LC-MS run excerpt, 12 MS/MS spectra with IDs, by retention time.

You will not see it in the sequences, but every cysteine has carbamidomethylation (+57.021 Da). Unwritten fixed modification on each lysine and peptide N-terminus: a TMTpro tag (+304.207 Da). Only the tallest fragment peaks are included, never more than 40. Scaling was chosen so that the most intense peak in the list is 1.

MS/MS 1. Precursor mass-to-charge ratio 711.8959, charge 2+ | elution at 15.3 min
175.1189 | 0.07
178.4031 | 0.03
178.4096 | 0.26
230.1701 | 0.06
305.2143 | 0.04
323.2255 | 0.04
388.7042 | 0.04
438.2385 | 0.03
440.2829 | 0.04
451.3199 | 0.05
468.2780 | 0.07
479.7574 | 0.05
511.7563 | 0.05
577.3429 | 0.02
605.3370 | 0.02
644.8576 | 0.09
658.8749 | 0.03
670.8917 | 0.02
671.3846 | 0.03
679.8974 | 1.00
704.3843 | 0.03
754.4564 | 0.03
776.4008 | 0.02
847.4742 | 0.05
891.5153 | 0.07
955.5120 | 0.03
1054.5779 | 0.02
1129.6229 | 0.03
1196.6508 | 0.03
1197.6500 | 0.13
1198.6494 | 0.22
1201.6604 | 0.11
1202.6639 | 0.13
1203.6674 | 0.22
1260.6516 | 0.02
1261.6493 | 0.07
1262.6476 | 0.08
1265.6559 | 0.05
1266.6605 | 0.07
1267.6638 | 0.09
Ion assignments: y(1) +R 175.1189, y(8) 955.5120, b(1) +Y 468.2780, b(2) +H 605.3370, b(4) +GN 776.4008, b(4)²⁺ 388.7042, b(5)²⁺ +V 438.2385, b(6)²⁺ +M[+15.9949] 511.7563, y(7)-CH4SO 754.4564, y(8)-CH4SO 891.5153, a(1) 440.2829, a(2) 577.3429, precursor-CH4SO²⁺ 679.8974, tag ion 305.2143
Sequence: YHGNVM[+15.9949]LLR
Match confidence: very likely
Lower-ranked matches: none in contention

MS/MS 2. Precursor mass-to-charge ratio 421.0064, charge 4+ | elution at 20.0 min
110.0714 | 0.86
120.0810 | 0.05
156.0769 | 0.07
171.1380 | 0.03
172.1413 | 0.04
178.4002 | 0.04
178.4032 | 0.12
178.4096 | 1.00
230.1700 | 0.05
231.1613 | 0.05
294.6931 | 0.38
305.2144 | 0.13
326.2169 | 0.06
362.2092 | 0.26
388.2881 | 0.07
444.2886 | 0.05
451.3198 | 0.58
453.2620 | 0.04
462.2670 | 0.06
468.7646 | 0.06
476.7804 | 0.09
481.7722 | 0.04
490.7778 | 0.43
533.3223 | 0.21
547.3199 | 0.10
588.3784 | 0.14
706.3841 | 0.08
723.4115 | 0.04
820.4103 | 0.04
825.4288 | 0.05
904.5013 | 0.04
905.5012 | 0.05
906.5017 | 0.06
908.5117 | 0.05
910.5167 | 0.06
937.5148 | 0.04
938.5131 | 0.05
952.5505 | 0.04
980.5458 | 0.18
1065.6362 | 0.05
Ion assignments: y(1) +K 451.3198, y(2) +H 588.3784, y(2)²⁺ 294.6931, b(1)²⁺ +R 231.1613, b(3) +FD 723.4115, b(3)²⁺ 362.2092, b(5)²⁺ +VT 462.2670, b(6) +G 980.5458, b(6)²⁺ 490.7778, b(7)²⁺ +I 547.3199, b(3)-NH3 706.3841, b(5)-NH3 906.5017, b(5)-H2O²⁺ 453.2620, b(6)-H2O²⁺ 481.7722, a(6) 952.5505, H immonium 110.0714, F immonium 120.0810, tag ion 305.2144
Sequence: RFDVTGIHK
Match confidence: near certain
Lower-ranked matches: none in contention

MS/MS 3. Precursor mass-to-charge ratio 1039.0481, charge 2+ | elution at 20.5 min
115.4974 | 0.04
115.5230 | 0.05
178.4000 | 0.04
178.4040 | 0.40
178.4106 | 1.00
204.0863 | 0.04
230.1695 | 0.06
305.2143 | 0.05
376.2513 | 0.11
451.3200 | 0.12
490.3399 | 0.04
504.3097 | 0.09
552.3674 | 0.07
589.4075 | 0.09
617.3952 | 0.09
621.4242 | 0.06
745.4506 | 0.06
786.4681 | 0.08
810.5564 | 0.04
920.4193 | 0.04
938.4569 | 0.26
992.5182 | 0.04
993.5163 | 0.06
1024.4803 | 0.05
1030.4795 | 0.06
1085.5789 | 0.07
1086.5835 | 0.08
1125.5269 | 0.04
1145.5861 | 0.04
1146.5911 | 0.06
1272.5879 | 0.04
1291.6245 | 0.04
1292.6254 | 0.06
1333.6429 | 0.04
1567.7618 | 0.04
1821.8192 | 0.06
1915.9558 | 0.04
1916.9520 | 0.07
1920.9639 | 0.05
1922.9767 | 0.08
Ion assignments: y(1) +K 451.3200, y(2) +T 552.3674, y(4) +AY 786.4681, y(7) +PSD 1085.5789, b(1) +A 376.2513, b(3) +GA 504.3097, b(4) +L 617.3952, b(5) +Q 745.4506, b(7) +CS 992.5182, b(10) +PSD 1291.6245, tag ion 305.2143, y(7) 13C 1086.5835, b(10) 13C 1292.6254
Sequence: AGALQCSPSDAYTK
Match confidence: near certain
Lower-ranked matches: none in contention

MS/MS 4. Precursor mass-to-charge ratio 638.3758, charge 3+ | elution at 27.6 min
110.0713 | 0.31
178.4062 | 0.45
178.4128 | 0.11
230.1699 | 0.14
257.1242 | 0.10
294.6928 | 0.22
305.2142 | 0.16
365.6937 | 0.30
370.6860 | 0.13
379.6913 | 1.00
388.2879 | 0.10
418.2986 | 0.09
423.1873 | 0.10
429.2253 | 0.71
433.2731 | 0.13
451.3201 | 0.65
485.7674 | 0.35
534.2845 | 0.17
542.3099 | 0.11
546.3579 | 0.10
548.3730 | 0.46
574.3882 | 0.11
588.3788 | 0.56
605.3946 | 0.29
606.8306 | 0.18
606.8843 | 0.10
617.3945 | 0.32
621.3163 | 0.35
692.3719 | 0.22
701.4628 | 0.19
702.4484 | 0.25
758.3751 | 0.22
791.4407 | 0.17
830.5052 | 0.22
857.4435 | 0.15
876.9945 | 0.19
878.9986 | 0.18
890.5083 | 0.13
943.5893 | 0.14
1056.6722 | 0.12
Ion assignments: y(1) +K 451.3201, y(2) +H 588.3788, y(2)²⁺ 294.6928, y(3) +L 701.4628, y(4) +E 830.5052, y(5) +I 943.5893, y(6) +L 1056.6722, b(2) +ND 534.2845, b(3) +S 621.3163, b(4) +H 758.3751, b(4)²⁺ 379.6913, b(5) +V 857.4435, b(5)²⁺ 429.2253, b(6)²⁺ +L 485.7674, b(7)²⁺ +I 542.3099, b(8)²⁺ +E 606.8306, b(4)-H2O²⁺ 370.6860, H immonium 110.0713, tag ion 305.2142
Sequence: NDSHVLIELHK
Match confidence: near certain
Lower-ranked matches: none in contention

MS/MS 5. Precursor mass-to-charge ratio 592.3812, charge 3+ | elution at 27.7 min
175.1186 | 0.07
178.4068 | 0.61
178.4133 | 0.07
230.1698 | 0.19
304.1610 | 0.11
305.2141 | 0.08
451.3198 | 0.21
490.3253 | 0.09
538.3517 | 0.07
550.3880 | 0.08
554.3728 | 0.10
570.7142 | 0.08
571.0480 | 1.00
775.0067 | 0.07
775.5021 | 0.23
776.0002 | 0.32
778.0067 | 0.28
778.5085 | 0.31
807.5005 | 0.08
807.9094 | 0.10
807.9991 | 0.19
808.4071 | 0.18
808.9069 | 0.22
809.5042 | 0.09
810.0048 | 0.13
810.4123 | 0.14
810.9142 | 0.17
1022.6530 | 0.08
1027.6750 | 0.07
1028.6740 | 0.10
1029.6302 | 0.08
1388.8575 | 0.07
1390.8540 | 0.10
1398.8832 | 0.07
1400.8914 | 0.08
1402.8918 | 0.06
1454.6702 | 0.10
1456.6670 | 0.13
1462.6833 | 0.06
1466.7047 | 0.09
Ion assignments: y(1) +K 451.3198, y(2) +V 550.3880, b(3)²⁺ +KLE 490.3253, precursor-CH4SO³⁺ 571.0480, tag ion 305.2141
Sequence: KLEM[+15.9949]VVK
Match confidence: very likely
Lower-ranked matches: none in contention

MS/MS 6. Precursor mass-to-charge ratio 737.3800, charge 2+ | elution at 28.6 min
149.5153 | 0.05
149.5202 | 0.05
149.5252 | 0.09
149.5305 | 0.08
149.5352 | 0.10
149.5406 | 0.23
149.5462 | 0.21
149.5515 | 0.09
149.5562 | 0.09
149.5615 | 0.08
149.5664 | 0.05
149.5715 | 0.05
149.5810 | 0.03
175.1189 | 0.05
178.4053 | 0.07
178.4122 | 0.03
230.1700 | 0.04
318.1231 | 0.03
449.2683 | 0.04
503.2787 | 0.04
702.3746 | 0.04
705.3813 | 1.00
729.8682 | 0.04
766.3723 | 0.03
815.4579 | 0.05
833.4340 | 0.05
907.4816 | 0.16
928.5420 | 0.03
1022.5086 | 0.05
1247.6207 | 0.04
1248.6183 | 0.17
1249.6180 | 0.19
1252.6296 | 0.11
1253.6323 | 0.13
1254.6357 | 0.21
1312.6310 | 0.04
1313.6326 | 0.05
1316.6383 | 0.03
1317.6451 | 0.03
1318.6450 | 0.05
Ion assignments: y(1) +R 175.1189, y(7) 907.4816, y(8) +D 1022.5086, b(4) 766.3723, y(2)-NH3 318.1231, b(2)-CH4SO 503.2787, b(4)-CH4SO 702.3746, b(5)-CH4SO 815.4579, b(6)-CH4SO 928.5420, precursor-CH4SO²⁺ 705.3813
Sequence: M[+15.9949]DQAIIFCR
Match confidence: very likely
Lower-ranked matches: none in contention

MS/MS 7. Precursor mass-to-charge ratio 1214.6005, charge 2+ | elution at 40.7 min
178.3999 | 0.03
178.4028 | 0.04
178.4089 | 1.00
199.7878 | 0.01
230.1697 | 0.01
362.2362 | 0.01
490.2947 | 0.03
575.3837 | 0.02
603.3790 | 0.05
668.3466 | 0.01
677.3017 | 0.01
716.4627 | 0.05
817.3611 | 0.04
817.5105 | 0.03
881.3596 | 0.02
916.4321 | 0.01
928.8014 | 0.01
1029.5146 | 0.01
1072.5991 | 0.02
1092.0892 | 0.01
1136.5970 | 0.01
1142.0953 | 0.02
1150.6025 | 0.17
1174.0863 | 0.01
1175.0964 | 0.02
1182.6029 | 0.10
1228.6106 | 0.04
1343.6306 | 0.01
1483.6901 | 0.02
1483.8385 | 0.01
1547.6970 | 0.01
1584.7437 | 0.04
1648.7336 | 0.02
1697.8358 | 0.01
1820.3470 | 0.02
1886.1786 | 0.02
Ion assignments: y(5) 677.3017, y(7) +GM[+15.9949] 881.3596, b(1) +G 362.2362, b(2) +Q 490.2947, b(3) +L 603.3790, b(4) +I 716.4627, b(5) +T 817.5105, b(8) +GM[+15.9949]D 1136.5970, y(7)-CH4SO 817.3611, y(8)-CH4SO 916.4321, y(9)-CH4SO 1029.5146, y(11)-CH4SO 1228.6106, y(12)-CH4SO 1343.6306, y(14)-CH4SO 1547.6970, y(15)-CH4SO 1648.7336, b(8)-CH4SO 1072.5991, b(12)-CH4SO 1483.8385, a(3) 575.3837, precursor-CH4SO²⁺ 1182.6029
Sequence: GQLITGM[+15.9949]DQALVGM[+15.9949]CVNER
Match confidence: very likely
Lower-ranked matches: none in contention

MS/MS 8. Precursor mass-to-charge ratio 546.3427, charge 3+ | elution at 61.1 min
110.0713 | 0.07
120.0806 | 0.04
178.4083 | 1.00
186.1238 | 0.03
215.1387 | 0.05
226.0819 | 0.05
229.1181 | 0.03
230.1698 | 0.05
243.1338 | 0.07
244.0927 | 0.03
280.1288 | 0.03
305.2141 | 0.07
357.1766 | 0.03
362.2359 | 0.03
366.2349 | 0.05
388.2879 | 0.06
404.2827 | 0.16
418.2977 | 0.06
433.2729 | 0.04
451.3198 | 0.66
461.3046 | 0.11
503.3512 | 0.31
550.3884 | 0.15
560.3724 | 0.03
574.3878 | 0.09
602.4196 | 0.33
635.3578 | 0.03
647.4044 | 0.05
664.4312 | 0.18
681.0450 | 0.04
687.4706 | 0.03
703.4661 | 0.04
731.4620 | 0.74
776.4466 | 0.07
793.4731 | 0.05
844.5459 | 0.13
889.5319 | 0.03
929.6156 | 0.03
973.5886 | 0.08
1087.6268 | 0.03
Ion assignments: y(1) +K 451.3198, y(2) +V 550.3884, y(3) +N 664.4312, y(4) +E 793.4731, b(1) +V 404.2827, b(2) +V 503.3512, b(3) +V 602.4196, b(4) +E 731.4620, b(5) +L 844.5459, b(6) +E 973.5886, b(7) +N 1087.6268, y(3)-NH3 647.4044, y(4)-NH3 776.4466, y(5)-NH3 889.5319, a(4) 703.4661, internal-EL-CO 215.1387, internal-EN-H2O 226.0819, internal-VE 229.1181, internal-EL 243.1338, internal-EN 244.0927, internal-LEN 357.1766, tag ion 305.2141
Sequence: VVVELENVK
Match confidence: near certain
Lower-ranked matches: none in contention

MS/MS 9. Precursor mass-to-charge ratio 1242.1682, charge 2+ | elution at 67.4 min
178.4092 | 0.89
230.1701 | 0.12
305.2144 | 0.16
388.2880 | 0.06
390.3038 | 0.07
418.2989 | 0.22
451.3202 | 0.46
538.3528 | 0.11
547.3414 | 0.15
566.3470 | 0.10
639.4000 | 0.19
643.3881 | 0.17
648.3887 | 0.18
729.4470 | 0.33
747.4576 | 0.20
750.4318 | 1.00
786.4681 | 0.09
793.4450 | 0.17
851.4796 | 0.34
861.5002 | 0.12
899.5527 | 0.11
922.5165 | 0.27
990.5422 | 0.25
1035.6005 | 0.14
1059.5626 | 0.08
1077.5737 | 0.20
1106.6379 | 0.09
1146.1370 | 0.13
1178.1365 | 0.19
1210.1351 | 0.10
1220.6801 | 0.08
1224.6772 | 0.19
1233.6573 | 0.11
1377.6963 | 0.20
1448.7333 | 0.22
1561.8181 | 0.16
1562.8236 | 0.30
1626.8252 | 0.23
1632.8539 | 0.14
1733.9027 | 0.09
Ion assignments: y(1) +K 451.3202, y(2) +D 566.3470, y(4) +PS 750.4318, y(5) +T 851.4796, y(6) +A 922.5165, y(7) +L 1035.6005, y(8) +A 1106.6379, y(9) +N 1220.6801, b(1) +I 418.2989, b(2) +E 547.3414, b(3) +T 648.3887, b(4) +V 747.4576, b(5) +N 861.5002, b(6) +E 990.5422, b(7) +S 1077.5737, b(9) +WN 1377.6963, b(10) +A 1448.7333, b(11) +L 1561.8181, b(12) +A 1632.8539, b(13) +T 1733.9027, b(4)-H2O 729.4470, b(7)-H2O 1059.5626, a(1) 390.3038, precursor-NH3²⁺ 1233.6573, tag ion 305.2144, b(11) 13C 1562.8236
Sequence: IETVNESWNALATPSDK
Match confidence: near certain
Lower-ranked matches: none in contention

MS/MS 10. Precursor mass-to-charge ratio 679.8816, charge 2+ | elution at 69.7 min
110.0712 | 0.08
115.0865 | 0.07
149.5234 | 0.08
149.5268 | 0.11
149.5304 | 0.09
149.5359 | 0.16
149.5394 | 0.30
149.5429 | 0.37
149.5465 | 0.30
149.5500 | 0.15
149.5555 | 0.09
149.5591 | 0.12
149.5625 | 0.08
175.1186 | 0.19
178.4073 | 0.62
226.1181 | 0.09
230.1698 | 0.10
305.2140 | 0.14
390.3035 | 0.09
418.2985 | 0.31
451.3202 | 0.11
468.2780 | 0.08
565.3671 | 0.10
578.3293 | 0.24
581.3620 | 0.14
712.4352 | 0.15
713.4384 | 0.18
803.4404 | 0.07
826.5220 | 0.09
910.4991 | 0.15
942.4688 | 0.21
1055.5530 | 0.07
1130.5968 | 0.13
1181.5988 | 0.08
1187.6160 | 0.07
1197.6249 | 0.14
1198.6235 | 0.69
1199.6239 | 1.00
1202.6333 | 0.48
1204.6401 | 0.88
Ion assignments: y(1) +R 175.1186, b(1) +L 418.2985, b(2) +F 565.3671, b(3) +F 712.4352, a(1) 390.3035, tag ion 305.2140
Sequence: LFFIQACR
Match confidence: very likely
Lower-ranked matches: none in contention

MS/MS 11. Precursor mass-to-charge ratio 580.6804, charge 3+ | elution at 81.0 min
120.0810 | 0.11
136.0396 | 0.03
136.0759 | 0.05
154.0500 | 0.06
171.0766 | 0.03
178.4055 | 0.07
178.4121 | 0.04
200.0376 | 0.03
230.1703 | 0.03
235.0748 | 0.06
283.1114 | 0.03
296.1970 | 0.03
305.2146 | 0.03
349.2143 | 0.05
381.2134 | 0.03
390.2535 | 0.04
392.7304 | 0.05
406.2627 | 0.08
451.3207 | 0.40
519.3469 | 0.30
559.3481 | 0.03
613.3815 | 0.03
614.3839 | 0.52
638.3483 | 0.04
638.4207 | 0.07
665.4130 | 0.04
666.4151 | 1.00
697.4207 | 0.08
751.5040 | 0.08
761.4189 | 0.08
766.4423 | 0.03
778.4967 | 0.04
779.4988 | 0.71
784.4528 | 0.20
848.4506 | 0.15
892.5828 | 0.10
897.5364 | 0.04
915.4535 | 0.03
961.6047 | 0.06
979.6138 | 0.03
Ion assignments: y(1) +K 451.3207, y(2) +Y 614.3839, y(3) +M[+15.9949] 761.4189, y(3)²⁺ 381.2134, y(4) +S 848.4506, b(1) +T 406.2627, b(2) +I 519.3469, b(3) +F 666.4151, b(4) +I 779.4988, b(5) +I 892.5828, b(6) +S 979.6138, y(3)-CH4SO 697.4207, y(3)-CH4SO²⁺ 349.2143, y(4)-CH4SO 784.4528, y(5)-CH4SO 897.5364, b(6)-H2O 961.6047, a(3) 638.4207, a(4) 751.5040, precursor-CH4SO³⁺ 559.3481, internal-SM[+15.9949] 235.0748, F immonium 120.0810, Y immonium 136.0759, tag ion 305.2146
Sequence: TIFIISM[+15.9949]YK
Match confidence: near certain
Lower-ranked matches: none in contention

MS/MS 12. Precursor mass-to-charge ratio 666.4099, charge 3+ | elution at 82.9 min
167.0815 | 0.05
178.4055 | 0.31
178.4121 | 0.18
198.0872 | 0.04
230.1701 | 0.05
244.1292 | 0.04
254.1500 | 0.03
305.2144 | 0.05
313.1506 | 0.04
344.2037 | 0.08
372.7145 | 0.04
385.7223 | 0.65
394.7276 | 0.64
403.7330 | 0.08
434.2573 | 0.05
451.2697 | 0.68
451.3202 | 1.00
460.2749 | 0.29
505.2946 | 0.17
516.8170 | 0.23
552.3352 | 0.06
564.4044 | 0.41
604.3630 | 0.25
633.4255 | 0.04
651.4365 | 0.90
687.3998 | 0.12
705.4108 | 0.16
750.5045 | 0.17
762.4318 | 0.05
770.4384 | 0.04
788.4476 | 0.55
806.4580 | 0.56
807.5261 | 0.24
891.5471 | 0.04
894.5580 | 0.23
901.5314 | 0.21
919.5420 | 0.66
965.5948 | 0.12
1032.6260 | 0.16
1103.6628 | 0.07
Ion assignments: y(1) +K 451.3202, y(2) +I 564.4044, y(3) +S 651.4365, y(4) +V 750.5045, y(5) +G 807.5261, y(6) +S 894.5580, y(7) +A 965.5948, b(1) +E 434.2573, b(2) +A 505.2946, b(3) +V 604.3630, b(4) +T 705.4108, b(5) +T 806.4580, b(6) +L 919.5420, b(7) +I 1032.6260, b(8) +A 1103.6628, y(3)-H2O 633.4255, b(4)-H2O 687.3998, b(5)-H2O 788.4476, b(6)-H2O 901.5314, a(6) 891.5471, internal-SGV 244.1292, tag ion 305.2144
Sequence: EAVTTLIASGVSIK
Match confidence: near certain
Lower-ranked matches: none in contention

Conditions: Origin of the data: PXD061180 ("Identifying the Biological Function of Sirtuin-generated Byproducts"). Species: Homo sapiens. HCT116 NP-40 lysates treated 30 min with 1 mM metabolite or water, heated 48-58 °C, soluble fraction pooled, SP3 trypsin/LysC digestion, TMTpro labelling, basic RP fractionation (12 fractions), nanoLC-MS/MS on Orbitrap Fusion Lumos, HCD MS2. The proteins were cleaved with trypsin. Measured on Orbitrap Fusion Lumos (HCD).